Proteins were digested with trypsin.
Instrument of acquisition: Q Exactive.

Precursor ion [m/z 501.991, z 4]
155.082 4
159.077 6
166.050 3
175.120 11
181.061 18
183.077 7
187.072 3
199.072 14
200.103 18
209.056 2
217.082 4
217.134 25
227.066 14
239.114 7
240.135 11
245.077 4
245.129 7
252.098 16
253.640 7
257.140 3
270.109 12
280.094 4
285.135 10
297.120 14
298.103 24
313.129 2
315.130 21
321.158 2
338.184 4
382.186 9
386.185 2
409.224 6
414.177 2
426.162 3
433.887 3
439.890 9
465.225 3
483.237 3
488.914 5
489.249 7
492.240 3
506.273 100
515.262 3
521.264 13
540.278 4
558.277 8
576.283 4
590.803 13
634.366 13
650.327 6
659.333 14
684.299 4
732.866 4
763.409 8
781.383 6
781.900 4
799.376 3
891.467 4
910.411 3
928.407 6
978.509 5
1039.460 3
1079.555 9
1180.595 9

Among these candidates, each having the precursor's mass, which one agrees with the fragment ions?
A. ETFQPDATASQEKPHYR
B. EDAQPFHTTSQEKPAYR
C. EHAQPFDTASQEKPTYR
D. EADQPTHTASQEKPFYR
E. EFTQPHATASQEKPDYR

EDAQPFHTTSQEKPAYR (B). In terms of matched b and y ions, the counts are 3 for A, 20 for B, 6 for C, 6 for D and 3 for E.

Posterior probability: 0.99
Ions assigned:
175.120,y1
338.184,y2
409.224,y3
506.273,y4
253.640,y4++
634.366,y5
763.409,y6
891.467,y7
978.509,y8
1079.555,y9
540.278,y9++
1180.595,y10
590.803,y10++
659.333,y11++
439.890,y11+++
732.866,y12++
488.914,y12+++
781.383,y13++
521.264,y13+++
245.077,b2
321.158,y2-NH3
489.249,y4-NH3
245.129,y4-NH3++
650.327,y11-H2O++
227.066,b2-H2O
298.103,b3-H2O
426.162,b4-H2O
217.082,a2
159.077,DA-CO internal
187.072,DA internal
200.103,AQ internal
239.114,HT internal
257.140,FH-CO internal
285.135,FH internal
315.130,DAQ internal
382.186,PFH internal
386.185,FHT internal
483.237,PFHT internal